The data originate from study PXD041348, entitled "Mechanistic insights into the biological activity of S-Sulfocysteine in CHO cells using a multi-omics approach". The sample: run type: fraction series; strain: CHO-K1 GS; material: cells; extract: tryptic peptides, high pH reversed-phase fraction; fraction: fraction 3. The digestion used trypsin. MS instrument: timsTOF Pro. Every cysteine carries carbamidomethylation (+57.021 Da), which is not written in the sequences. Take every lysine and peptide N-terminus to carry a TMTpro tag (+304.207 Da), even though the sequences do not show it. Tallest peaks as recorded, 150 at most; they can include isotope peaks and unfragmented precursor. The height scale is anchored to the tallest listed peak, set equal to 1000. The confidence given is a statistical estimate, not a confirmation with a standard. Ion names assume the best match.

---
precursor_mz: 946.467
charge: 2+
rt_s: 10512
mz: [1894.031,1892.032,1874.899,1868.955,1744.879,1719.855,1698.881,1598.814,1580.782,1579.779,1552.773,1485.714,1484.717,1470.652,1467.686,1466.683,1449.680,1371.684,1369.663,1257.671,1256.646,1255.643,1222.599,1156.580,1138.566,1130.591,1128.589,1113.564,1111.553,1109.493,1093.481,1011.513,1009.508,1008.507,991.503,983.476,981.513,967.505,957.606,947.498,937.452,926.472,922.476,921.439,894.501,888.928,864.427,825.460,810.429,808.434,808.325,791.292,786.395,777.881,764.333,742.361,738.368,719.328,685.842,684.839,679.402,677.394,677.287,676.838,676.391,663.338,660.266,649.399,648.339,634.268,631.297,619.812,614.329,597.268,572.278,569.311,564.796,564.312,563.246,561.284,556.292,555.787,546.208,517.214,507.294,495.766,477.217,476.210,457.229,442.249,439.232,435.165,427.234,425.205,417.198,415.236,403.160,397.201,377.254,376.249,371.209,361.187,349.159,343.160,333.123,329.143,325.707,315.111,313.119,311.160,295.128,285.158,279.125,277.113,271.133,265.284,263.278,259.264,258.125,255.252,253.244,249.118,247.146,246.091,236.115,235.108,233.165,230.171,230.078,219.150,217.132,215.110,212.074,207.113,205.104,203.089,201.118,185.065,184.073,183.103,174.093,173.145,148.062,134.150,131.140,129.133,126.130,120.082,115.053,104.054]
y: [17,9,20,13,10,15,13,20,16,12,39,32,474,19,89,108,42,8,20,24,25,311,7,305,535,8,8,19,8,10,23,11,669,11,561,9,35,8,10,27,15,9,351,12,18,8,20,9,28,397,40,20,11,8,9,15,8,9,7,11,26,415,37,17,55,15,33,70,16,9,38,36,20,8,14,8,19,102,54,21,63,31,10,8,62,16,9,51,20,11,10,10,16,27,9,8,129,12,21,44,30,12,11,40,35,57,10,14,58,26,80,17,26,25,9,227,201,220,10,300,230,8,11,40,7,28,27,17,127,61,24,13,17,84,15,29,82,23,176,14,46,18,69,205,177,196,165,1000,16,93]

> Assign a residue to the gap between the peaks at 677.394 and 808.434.
The gap comes to 131.040. The residue that fits is methionine (M), residue mass 131.040.

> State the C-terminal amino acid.
Glutamate, written E.

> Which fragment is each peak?
104.054 M immonium, 120.082 F immonium, 126.130 reporter, 129.133 reporter, 131.140 reporter, 134.150 reporter, 148.062 y1, 207.113 internal SF-CO, 230.078 internal ND, 235.108 internal SF, 246.091 internal MN, 295.128 y2, 315.111 internal MNS-H2O, 329.143 internal VND, 333.123 internal MNS, 343.160 internal NDI, 361.187 internal FVN, 376.249 b1, 377.254 b1 13C, 476.210 internal FVND, 477.217 internal FVND 13C, 507.294 b2, 564.312 b3, 649.399 a4, 677.394 b4, 719.328 y6-NH3, 808.434 b5, 922.476 b6, 937.452 precursor-H2O(2+), 981.513 a7, 991.503 b7-H2O, 1009.508 b7, 1128.589 a8, 1138.566 b8-H2O, 1156.580 b8, 1255.643 b9, 1256.646 b9 13C, 1484.717 b11, 1485.714 b11 13C, 1579.779 b12-H2O, 1580.782 b12-NH3, 1744.879 b13

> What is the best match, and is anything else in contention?
AMGIMNSFVNDIFE
Conf.: 0.99

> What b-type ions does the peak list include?
b1, b2, b3, b4, b5, b6, b7, b8, b9, b11 and b13.

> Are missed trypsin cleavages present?
No missed cleavages.

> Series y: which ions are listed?
y1 and y2.